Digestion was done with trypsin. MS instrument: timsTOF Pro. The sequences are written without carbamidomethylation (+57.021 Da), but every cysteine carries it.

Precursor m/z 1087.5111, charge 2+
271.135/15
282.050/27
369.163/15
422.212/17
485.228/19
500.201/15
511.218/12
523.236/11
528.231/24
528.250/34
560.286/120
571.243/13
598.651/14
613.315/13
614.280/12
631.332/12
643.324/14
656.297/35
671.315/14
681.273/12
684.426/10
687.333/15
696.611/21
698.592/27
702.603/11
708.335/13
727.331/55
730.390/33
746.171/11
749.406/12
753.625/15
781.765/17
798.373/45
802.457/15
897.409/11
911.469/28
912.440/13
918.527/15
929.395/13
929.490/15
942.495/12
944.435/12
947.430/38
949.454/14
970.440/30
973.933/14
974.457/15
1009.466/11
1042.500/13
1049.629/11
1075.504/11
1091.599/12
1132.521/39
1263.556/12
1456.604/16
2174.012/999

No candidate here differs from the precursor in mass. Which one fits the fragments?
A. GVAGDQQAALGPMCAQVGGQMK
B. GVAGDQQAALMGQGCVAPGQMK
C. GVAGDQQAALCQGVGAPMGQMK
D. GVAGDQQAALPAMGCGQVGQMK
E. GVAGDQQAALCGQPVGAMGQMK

Pick B, GVAGDQQAALMGQGCVAPGQMK.

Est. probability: 99%
Fragment ions: b6-NH3 (511.218), b6 (528.250), y5 (560.286), y6 (631.332), b7 (656.297), b8 (727.331), y7 (730.390), b9 (798.373), b10 (911.469), y9 (947.430), y19²⁺ (973.933), y20²⁺ (1009.466), b11 (1042.500), y10 (1075.504), y11 (1132.521), y12 (1263.556), precursor (2174.012)